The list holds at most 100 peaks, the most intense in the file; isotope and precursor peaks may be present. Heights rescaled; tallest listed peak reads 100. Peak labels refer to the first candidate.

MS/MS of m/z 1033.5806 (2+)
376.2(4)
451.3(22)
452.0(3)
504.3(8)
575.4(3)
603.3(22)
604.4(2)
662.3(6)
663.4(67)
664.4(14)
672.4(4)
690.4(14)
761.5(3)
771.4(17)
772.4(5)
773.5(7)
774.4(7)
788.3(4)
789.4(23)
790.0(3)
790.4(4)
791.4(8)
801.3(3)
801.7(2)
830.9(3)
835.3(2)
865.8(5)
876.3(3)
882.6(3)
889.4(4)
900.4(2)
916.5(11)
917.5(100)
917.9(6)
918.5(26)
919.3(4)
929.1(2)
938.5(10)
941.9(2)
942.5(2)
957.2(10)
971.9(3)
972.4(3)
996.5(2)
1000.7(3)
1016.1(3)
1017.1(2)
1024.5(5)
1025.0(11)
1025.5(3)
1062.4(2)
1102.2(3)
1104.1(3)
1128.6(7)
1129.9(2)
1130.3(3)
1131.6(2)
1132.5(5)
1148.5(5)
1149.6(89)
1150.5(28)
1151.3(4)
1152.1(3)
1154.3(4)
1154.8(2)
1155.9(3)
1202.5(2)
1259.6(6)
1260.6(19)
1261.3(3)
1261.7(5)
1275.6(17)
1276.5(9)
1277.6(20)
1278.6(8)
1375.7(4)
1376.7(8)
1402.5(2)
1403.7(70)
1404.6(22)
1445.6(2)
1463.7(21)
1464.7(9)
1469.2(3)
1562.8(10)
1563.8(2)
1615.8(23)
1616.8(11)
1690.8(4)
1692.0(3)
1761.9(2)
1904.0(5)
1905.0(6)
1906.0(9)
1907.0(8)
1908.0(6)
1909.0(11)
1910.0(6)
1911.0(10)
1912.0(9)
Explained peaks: 451.3 [y1], 663.4 [y3], 791.4 [y4], 938.5 [y5], 1149.6 [y7], 1277.6 [y8], 1376.7 [y9], 1463.7 [y10], 1562.8 [y11], 1690.8 [y12], 376.2 [b1], 504.3 [b2], 603.3 [b3], 690.4 [b4], 789.4 [b5], 917.5 [b6], 1128.6 [b8], 1275.6 [b9], 1403.7 [b10], 1615.8 [b12], 774.4 [y4-NH3], 1131.6 [y7-H2O], 1132.5 [y7-NH3], 1259.6 [y8-H2O], 1260.6 [y8-NH3], 1445.6 [y10-H2O], 672.4 [b4-H2O], 771.4 [b5-H2O], 900.4 [b6-NH3], 996.5 [b7-H2O], 662.3 [a4], 761.5 [a5], 1375.7 [a10], 1024.5 [precursor-H2O(2+)], 604.4 [b3 M+1], 664.4 [y3 M+1], 1150.5 [y7 M+1], 1276.5 [b9 M+1], 1278.6 [y8 M+1], 1404.6 [b10 M+1], 1464.7 [y10 M+1], 1563.8 [y11 M+1], 1616.8 [b12 M+1], 1692.0 [y12 M+1]
Likeliest peptide: (+304.21)-AQVSVQPNFQPDK(+304.21), 0.99
Molecular formula: C80[13C]14H150N20[15N]4O27 | Theoretical neutral mass: 2065.1453 Da | Error: +0.6 ppm | Backbone bonds with an ion: 10 of 12 | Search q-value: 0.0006

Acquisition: The sample analysed here came from Macaca mulatta. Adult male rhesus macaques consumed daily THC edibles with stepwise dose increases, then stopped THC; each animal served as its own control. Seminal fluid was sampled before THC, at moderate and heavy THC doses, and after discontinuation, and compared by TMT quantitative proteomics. Sample details: run type: fraction series; material: seminal fluid; mixed conditions: pre-THC, moderate THC, heavy THC and post-discontinuation samples plus pooled reference. Digestion of the proteins employed trypsin. The mass spectrometer was Orbitrap Fusion. Expect fragment mass errors of up to 0.5 m/z.